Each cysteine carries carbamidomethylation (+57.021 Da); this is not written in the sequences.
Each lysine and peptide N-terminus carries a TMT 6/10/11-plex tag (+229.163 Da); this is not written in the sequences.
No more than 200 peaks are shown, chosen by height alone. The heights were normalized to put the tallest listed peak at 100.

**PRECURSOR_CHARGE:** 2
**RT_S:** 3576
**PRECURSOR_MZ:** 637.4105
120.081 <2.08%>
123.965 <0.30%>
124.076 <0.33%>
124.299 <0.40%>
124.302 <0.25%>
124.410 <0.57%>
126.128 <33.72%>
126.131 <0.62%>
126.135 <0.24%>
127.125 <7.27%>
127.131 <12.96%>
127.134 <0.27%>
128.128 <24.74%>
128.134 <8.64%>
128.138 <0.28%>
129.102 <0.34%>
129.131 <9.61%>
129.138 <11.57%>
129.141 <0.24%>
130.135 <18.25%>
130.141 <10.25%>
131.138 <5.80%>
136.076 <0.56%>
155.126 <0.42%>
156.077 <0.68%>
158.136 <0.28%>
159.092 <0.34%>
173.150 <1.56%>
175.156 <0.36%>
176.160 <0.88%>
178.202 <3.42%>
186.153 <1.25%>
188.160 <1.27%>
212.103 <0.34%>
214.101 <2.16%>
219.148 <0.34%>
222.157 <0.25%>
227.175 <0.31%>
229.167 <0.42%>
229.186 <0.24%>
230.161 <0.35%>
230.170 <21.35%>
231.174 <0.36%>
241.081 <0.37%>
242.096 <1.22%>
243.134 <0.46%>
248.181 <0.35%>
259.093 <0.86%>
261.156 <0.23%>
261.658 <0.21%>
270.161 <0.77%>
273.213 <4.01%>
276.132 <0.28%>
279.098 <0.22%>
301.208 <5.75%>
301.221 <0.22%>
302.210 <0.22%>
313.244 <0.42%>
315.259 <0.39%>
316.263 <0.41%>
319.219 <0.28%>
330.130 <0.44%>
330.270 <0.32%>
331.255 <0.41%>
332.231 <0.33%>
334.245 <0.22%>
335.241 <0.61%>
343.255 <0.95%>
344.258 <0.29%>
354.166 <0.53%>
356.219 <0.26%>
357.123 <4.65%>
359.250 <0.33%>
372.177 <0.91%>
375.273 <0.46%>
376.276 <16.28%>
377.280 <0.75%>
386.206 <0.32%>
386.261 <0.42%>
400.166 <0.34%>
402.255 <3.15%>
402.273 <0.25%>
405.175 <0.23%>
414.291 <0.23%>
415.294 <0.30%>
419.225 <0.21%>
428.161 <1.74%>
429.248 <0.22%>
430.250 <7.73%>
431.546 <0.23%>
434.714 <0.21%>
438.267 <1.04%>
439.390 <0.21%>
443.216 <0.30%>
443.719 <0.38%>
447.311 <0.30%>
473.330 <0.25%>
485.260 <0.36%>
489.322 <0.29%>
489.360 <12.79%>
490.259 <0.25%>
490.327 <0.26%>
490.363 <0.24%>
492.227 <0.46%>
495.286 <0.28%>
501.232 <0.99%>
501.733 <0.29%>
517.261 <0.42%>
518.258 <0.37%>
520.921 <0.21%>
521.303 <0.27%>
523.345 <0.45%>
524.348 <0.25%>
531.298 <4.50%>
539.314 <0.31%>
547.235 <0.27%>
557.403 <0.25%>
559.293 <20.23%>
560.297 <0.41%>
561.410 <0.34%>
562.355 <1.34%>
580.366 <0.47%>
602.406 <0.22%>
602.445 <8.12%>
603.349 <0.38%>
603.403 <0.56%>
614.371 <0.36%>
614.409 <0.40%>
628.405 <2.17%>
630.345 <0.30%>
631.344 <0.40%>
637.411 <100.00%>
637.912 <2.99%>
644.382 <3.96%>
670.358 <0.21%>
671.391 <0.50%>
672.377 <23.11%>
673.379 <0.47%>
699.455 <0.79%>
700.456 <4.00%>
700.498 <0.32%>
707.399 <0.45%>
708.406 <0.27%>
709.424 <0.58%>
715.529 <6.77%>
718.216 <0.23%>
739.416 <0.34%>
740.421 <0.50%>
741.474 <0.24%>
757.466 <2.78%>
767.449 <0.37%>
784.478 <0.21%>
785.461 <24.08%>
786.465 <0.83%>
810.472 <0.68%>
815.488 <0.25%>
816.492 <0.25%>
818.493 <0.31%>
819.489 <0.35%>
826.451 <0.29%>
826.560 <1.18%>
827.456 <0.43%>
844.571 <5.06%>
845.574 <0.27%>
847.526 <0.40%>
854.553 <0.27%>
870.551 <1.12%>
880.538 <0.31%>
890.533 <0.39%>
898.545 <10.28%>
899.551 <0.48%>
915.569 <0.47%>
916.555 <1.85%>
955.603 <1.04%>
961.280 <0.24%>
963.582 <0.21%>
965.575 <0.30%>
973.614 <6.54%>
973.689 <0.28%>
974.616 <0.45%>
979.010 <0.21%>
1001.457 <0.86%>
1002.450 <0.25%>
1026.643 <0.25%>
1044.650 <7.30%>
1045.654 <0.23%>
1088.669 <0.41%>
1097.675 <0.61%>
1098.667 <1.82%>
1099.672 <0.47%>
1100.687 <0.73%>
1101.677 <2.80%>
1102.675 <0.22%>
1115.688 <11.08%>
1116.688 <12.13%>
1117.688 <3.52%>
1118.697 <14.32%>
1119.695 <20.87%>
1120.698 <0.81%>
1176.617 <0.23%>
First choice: AEELILK (prob. 0.50); alternatively AEELLLK (prob. 0.50)
Mass alone cannot separate the I and L versions.
Observed mass: 1272.806 Da
Annotation under the best match: {"126.128": "reporter", "126.131": "reporter", "126.135": "reporter", "127.125": "reporter", "127.131": "reporter", "127.134": "reporter", "128.128": "reporter", "128.134": "reporter", "128.138": "reporter", "129.131": "reporter", "129.138": "reporter", "129.141": "reporter", "130.135": "reporter", "130.141": "reporter", "131.138": "reporter", "227.175": "internal-LI", "230.170": "whole tag", "231.174": "whole tag+i", "241.081": "internal-EE-H2O", "243.134": "internal-EL", "259.093": "internal-EE", "273.213": "a1", "301.208": "b1", "302.210": "b1+i", "354.166": "internal-EEL-H2O", "356.219": "internal-ELI", "359.250": "y1-NH3", "372.177": "internal-EEL", "376.276": "y1", "377.280": "y1+i", "402.255": "a2", "430.250": "b2", "485.260": "internal-EELI", "489.360": "y2", "490.363": "y2+i", "531.298": "a3", "559.293": "b3", "560.297": "b3+i", "602.445": "y3", "628.405": "prec-H2O^2", "637.411": "prec^2", "637.912": "prec^2+i", "644.382": "a4", "672.377": "b4", "673.379": "b4+i", "715.529": "y4", "757.466": "a5", "767.449": "b5-H2O", "785.461": "b5", "786.465": "b5+i", "826.560": "y5-H2O", "844.571": "y5", "845.574": "y5+i", "870.551": "a6", "880.538": "b6-H2O", "898.545": "b6", "899.551": "b6+i", "955.603": "y6-H2O", "973.614": "y6", "974.616": "y6+i"}

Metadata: Species: Mus musculus. Conditions of this sample: run type: fraction series; material: liver; genotype: Hlcs floxed; time: 24 h fasted; tmt mix: eGFP-injected control and iCre-injected Hlcs liver knockout; fraction: 5. enzyme=trypsin. Instrument: Orbitrap Fusion Lumos (fragmentation by HCD).